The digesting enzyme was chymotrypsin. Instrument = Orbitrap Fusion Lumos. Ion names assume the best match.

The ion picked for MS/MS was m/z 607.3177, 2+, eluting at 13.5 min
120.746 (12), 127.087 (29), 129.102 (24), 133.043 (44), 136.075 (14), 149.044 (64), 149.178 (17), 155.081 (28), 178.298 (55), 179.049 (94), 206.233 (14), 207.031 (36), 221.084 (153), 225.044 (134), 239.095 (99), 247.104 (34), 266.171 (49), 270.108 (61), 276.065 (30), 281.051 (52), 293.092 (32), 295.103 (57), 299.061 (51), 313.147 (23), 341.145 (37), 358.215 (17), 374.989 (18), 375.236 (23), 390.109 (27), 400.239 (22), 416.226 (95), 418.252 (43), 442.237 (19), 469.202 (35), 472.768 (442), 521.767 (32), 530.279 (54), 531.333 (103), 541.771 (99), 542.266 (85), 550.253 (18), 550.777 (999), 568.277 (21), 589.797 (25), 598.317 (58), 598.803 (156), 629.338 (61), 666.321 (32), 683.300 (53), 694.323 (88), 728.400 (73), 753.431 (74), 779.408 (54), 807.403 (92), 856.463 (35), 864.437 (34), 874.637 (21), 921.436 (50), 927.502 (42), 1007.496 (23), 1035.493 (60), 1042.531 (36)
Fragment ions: 127.087 (a2); 155.081 (b2); 270.108 (b3); 313.147 (a4); 341.145 (b4); 358.215 (y3-NH3); 375.236 (y3); 400.239 (internal-RSR); 469.202 (b5); 472.768 (y8^2); 521.767 (y9-NH3^2); 530.279 (y9^2); 531.333 (y4); 541.771 (b10^2); 550.253 (b6-H2O); 568.277 (b6); 598.317 (parent-H2O^2); 598.803 (parent-NH3^2); 629.338 (y5-NH3); 683.300 (b7); 728.400 (y6-NH3); 856.463 (y7-NH3); 927.502 (y8-NH3); 1042.531 (y9-NH3)
ID: GPDAQVDRSRL
Confidence: 0.99
PTMs: none; Elemental formula: C49H84N18O18; Cleavages seen: 8 of 10; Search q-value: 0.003; Neutral mass: 1212.621 Da; Order taken from the database: G1-P2, S9-R10